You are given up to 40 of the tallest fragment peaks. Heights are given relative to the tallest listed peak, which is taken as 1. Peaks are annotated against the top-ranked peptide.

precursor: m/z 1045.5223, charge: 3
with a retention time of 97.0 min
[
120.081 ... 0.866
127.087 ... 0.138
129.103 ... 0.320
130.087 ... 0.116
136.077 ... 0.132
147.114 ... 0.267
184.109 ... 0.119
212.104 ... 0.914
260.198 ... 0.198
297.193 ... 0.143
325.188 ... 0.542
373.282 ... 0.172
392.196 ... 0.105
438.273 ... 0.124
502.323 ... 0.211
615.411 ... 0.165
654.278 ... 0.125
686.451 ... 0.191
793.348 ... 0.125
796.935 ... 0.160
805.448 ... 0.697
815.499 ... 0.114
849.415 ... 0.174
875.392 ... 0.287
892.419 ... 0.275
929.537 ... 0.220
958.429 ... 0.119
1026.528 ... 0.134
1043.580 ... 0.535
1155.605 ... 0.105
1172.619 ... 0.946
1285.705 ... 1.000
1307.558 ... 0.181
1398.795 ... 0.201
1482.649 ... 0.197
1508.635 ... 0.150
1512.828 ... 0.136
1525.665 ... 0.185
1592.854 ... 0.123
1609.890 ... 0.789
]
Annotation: 147.114: y_1 | 260.198: y_2 | 373.282: y_3 | 502.323: y_4 | 615.411: y_5 | 686.451: y_6 | 815.499: y_7 | 929.537: y_8 | 1043.580: y_9 | 1172.619: y_10 | 1285.705: y_11 | 1398.795: y_12 | 1512.828: y_13 | 1609.890: y_14 | 805.448: y_14²⁺ | 392.196: b_3 | 793.348: b_7 | 892.419: b_8 | 1307.558: b_13 | 654.278: b_13²⁺ | 1525.665: b_15 | 129.103: y_1-H2O | 130.087: y_1-NH3 | 1155.605: y_10-NH3 | 1592.854: y_14-NH3 | 796.935: y_14-NH3²⁺ | 875.392: b_8-NH3 | 1508.635: b_15-NH3 | 184.109: int PN-CO | 212.104: int PN | 325.188: int PNI | 438.273: int PNIL | 120.081: imm F | 136.077: imm Y
Possible peptides:
- YGK(carb)DATNVGDEGGFAPNILENNEALELLK (moderate, 70%)
- (carb)-YGKDATNVGDEGGFAPNILENNEALELLK (very low, 15%)
These differ only in where the modification sits.
Species: Pogona vitticeps
Observed mass: 3133.545 Da

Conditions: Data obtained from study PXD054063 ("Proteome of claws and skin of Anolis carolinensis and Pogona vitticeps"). Organisms in this study: Anolis carolinensis and Pogona vitticeps. Conditions of this sample: material: back skin. enzyme=trypsin. Instrument used: Orbitrap Exploris 480. Fragmentation used: HCD.